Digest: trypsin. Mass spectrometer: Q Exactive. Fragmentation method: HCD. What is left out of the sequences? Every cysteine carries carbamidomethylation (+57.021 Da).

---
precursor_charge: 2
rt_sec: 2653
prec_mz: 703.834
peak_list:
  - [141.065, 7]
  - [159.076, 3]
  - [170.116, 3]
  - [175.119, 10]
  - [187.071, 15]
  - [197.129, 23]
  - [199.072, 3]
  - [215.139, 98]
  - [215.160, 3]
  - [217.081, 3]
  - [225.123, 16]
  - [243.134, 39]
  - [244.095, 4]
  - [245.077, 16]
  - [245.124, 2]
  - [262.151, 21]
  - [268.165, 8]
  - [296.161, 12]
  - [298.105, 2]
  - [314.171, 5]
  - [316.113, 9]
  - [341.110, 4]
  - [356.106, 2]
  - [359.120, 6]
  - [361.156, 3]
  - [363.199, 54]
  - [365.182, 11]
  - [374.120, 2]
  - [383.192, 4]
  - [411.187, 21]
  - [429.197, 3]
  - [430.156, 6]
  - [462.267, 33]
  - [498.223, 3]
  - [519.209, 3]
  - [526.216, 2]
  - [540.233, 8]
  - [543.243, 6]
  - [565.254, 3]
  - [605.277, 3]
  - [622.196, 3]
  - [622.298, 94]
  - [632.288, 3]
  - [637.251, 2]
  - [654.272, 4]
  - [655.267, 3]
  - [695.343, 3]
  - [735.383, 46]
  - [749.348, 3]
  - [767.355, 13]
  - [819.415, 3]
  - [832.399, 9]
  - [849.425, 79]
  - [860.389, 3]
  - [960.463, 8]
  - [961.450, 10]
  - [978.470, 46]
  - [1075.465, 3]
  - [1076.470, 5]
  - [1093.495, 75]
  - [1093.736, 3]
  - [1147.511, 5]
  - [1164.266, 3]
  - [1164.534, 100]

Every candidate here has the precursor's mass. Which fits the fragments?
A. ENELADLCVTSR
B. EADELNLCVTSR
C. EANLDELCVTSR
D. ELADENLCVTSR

D, which is ELADENLCVTSR. Per candidate, the matched b and y ions number 7 for A, 8 for B, 7 for C and 13 for D.

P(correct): 99%
What each peak is: 175.119 y1+, 262.151 y2+, 363.199 y3+, 462.267 y4+, 622.298 y5+, 735.383 y6+, 849.425 y7+, 978.470 y8+, 1093.495 y9+, 1164.534 y10+, 243.134 b2+, 314.171 b3+, 429.197 b4+, 245.124 y2-NH3+, 605.277 y5-NH3+, 832.399 y7-NH3+, 960.463 y8-H2O+, 961.450 y8-NH3+, 1076.470 y9-NH3+, 1147.511 y10-NH3+, 225.123 b2-H2O+, 296.161 b3-H2O+, 411.187 b4-H2O+, 540.233 b5-H2O+, 654.272 b6-H2O+, 767.355 b7-H2O+, 215.139 a2+, 159.076 int. AD-CO, 187.071 int. AD, 217.081 int. DE-CO, 244.095 int. EN, 245.077 int. DE, 298.105 int. ADE-H2O, 316.113 int. ADE, 341.110 int. DEN-H2O, 359.120 int. DEN, 361.156 int. CVT, 430.156 int. ADEN